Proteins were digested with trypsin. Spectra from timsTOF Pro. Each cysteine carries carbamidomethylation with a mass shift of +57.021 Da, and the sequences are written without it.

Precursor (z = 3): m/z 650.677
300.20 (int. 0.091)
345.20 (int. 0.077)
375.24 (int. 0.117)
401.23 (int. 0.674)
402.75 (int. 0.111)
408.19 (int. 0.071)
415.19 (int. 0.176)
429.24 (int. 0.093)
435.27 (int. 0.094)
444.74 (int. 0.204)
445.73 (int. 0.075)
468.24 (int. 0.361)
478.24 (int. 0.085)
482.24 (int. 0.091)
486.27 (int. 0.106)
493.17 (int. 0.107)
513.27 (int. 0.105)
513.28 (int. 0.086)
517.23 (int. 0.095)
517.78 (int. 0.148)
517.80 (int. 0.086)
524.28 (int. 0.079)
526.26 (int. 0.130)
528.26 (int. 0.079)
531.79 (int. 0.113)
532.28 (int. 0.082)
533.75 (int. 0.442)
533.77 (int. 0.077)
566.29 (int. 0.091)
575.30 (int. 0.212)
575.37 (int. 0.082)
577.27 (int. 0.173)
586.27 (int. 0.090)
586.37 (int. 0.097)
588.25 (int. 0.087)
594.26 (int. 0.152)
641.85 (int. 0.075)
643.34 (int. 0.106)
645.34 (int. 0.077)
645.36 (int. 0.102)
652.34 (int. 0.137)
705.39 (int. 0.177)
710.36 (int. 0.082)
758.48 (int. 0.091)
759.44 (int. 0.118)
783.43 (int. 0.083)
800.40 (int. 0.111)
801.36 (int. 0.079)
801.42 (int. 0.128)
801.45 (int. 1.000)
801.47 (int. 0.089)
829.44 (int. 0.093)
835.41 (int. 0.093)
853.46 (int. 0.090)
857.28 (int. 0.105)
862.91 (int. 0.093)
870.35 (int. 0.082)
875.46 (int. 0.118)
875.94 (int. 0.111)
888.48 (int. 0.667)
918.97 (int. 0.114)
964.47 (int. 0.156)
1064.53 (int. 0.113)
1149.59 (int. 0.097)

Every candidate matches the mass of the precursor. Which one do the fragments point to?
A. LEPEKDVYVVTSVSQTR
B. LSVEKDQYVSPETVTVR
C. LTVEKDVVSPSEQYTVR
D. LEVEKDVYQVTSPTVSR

B. Looking at matched b and y ions, we get 1 for A, 14 for B, 4 for C and 1 for D.

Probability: 0.99
Ion assignments:
801.45  y7
401.23  y7^2+
888.48  y8
575.30  b10^2+
444.74  y8^2+
875.46  y15^2+
375.24  y3
918.97  y16^2+
531.79  b9^2+
800.40  b7
1149.59  b10
429.24  b4
300.20  b3
482.24  b8^2+
566.29  b10-H2O^2+
783.43  y7-H2O